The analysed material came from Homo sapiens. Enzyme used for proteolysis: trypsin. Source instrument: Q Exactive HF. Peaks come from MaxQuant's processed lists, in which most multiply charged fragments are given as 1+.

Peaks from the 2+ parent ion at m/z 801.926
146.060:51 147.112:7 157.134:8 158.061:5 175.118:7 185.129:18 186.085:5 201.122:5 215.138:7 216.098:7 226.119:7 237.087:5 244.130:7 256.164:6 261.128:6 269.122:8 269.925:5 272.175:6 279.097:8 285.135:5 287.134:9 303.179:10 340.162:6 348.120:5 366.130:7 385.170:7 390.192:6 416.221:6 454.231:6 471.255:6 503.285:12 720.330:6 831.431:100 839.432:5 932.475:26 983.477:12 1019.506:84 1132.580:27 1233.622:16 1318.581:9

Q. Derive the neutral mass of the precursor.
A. 1601.837 Da; that is (m/z − 1.00728) times 2.

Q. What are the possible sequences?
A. LAANTLSTPSGSSLQR (very strong)

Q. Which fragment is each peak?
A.
y8 831.431
y10 1019.506
y11 1132.580
y9 932.475
b2 185.129
y12 1233.622
y4 503.285
y2 303.179
internal-ANT 287.134
a2 157.134
internal-ANT-H2O 269.122
y1 175.118
internal-TL 215.138
internal-NT 216.098
b5-NH3 454.231
y8 2+ 416.221
b5 471.255
b3 256.164
internal-AN 186.085
internal-LS 201.122

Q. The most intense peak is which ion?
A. Peak m/z 831.431 -> y8: the last 8 residues (PSGSSLQR), charge 1+.